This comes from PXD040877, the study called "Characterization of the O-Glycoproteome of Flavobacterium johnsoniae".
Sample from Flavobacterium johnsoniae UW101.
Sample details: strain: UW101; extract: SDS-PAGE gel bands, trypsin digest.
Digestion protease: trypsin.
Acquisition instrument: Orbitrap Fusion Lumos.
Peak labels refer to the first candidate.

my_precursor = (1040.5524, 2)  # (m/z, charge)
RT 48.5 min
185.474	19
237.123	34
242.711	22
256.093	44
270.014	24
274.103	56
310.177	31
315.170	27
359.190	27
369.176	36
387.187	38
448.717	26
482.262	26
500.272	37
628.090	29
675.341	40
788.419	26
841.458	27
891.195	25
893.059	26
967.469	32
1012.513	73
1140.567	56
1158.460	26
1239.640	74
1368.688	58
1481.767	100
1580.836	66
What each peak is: {"675.34": "y6", "788.42": "y7", "1012.51": "y9", "1140.57": "y10", "1239.64": "y11", "1368.69": "y12", "1481.77": "y13", "1580.84": "y14", "274.10": "b3", "387.19": "b4", "500.27": "b5", "841.46": "b8", "256.09": "b3-H2O", "369.18": "b4-H2O", "482.26": "b5-H2O", "359.19": "a4"}
Call: DGTLLVLEVQSHIGENTVR (high)
Formula: C89H150N26O31
Calculated mass: 2079.0960 Da
Precursor mass error: -2.8 ppm
Matched intensity: 71%
Cleavages seen: 10 of 18
Source protein: ATP synthase subunit beta (atpD, A5FLS1)
Order taken from the database: D1-T3, S11-H12, G14-R19